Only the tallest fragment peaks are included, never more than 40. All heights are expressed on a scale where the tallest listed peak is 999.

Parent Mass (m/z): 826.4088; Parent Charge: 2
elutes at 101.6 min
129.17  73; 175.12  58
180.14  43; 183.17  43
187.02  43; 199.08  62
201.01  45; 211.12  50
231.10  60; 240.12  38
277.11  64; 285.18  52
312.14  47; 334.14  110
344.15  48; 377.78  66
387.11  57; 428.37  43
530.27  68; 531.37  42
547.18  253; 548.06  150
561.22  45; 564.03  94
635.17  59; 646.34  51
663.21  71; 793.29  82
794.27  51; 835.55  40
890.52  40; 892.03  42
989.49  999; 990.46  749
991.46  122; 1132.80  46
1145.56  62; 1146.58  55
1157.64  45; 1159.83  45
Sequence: DDFEGVPVFVPFQR, very strong
Modified residues: none; Calculated mass: 1650.8042 Da; Share of listed intensity explained: 66%; Bond coverage: 8 of 13; Source protein: Zinc finger protein 41 (Zfp41, Q02526); Species: Mus musculus; Neutral mass: 1650.803 Da
Labelled peaks: y8 989.49 | y8 13C 990.46 | y4 547.18 | b5 564.03 | y6 793.29 | b6 663.21 | y4-NH3 530.27 | y10 1145.56 | b2 231.10 | a6 635.17 | y1 175.12 | y10 13C 1146.58 | y2-H2O 285.18 | y5 646.34 | y6 13C 794.27

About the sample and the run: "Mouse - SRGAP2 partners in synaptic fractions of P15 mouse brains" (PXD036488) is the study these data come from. Taxonomy: Mus musculus. Sample details: strain: Swiss; material: brain synaptic membrane fraction; time: postnatal day 15; extract: co-immunoprecipitation, on-bead tryptic digest. The protease used was trypsin. Which instrument and fragmentation? Orbitrap Fusion and HCD. Low-resolution MS/MS; allow 0.5 m/z on fragment masses.